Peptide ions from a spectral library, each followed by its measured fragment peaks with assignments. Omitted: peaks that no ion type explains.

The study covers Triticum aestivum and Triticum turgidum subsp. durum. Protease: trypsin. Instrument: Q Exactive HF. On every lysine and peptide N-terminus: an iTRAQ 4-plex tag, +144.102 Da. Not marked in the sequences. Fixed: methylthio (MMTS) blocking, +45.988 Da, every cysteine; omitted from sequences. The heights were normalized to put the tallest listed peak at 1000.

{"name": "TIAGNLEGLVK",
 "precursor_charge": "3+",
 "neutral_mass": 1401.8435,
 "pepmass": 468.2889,
 "mz_array": [102.055,145.109,246.155,291.214,359.240,390.283,430.275,487.295,560.385,573.343,601.342,689.435,714.426,900.487],
 "intensity_array": [161,97,90,687,124,532,216,143,485,87,1000,77,235,103],
 "label": ["immonium E","intact tag","b1","y1","b2","y2","b3","b4","y4","a5","b5","y5","b6","b8"]}
Conf.: near certain

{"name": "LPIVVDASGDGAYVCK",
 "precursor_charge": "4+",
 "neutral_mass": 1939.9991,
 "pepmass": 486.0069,
 "mz_array": [136.075,145.109,159.076,173.056,183.149,187.071,211.143,215.103,230.077,230.198,258.193,260.089,291.214,292.127,310.211,317.108,355.244,440.211,468.330,539.280,539.406,567.397,666.463,702.342,781.491,830.402],
 "intensity_array": [571,222,81,38,42,40,72,86,44,58,218,50,248,35,76,40,37,1000,584,329,76,596,96,163,224,92],
 "label": ["immonium Y","intact tag","internal AS","internal GD","internal PI-CO","internal DA","internal PI","internal VD","internal GDG","a1","b1","internal SGD","y1","internal GAY","internal PIV","internal SGDG","b2","y2","b3","y3","a4","b4","b5","y4","b6","y6"]}
Conf.: near certain

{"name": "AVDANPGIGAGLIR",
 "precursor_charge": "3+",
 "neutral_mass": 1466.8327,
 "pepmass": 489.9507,
 "mz_array": [145.109,175.119,216.147,271.177,288.203,315.215,430.240,458.308,501.279,529.341,569.343,586.367,615.321,699.445,752.368,756.475,769.396],
 "intensity_array": [371,532,54,182,124,104,847,154,243,105,95,779,1000,193,139,229,221],
 "label": ["intact tag","y1","b1","y2-NH3","y2","b2","b3","y4","b4","y5","y6-NH3","y6","b5","y7","b7-NH3","y8","b7"]}
Conf.: near certain

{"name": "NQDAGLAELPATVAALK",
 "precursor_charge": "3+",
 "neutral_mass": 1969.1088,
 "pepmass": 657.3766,
 "mz_array": [101.071,102.054,141.102,145.109,169.096,201.087,242.149,252.134,270.143,291.214,343.195,369.215,404.298,440.250,475.334,502.233,546.373,573.270,630.294,645.434,715.383,743.379,746.491,814.415,817.529,896.558,914.578,943.455,1056.533],
 "intensity_array": [32,83,76,112,106,76,39,221,165,480,34,45,264,28,330,183,440,94,521,88,122,650,169,442,56,51,439,1000,390],
 "label": ["immonium Q","immonium E","internal PA-CO","intact tag","internal PA","internal AE","internal AGL","internal PAT-H2O","internal PAT","y1","internal ATVA","internal PATV","y2","internal PATVA","y3","b3","y4","b4","b5","y5","a6","b6","y6","b7","y7","y8-H2O","y8","b8","b9"]}
Conf.: near certain

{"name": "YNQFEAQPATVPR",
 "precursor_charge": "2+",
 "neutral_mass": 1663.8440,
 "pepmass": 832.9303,
 "mz_array": [145.110,175.118,255.142,272.170,308.171,422.215,522.285,550.271,640.374,697.332,824.416,826.383,839.467,968.513,1025.491,1115.571,1226.616,1243.625,1357.669,1664.845],
 "intensity_array": [202,118,101,131,99,97,103,205,413,122,86,189,222,367,162,490,121,122,326,1000],
 "label": ["intact tag","y1","y2-NH3","y2","b1","b2","a3","b3","y6","b4","precursor-NH3++","b5","y8","y9","b7","y10","y11-NH3","y11","y12","precursor"]}
Conf.: near certain

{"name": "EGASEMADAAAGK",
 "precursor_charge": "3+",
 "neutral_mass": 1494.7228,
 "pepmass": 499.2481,
 "mz_array": [102.055,104.053,143.081,145.109,159.077,187.071,258.108,274.153,291.214,318.110,331.171,348.236,374.213,402.211,419.273,471.232,489.240,490.310,561.345,590.287,600.274,618.284,676.367,721.325,731.319,749.324,820.356,935.390],
 "intensity_array": [35,205,65,183,39,99,31,50,294,46,36,693,33,131,669,91,99,319,105,59,133,1000,94,68,43,442,87,596],
 "label": ["immonium E","immonium M","internal AA","intact tag","internal AS","internal AD","internal ADA","b1","y1","internal MAD","b2","y2","y7++","b3","y3","b4-H2O","b4","y4","y5","a5","b5-H2O","b5","y6","a6","b6-H2O","b6","b7","b8"]}
Conf.: near certain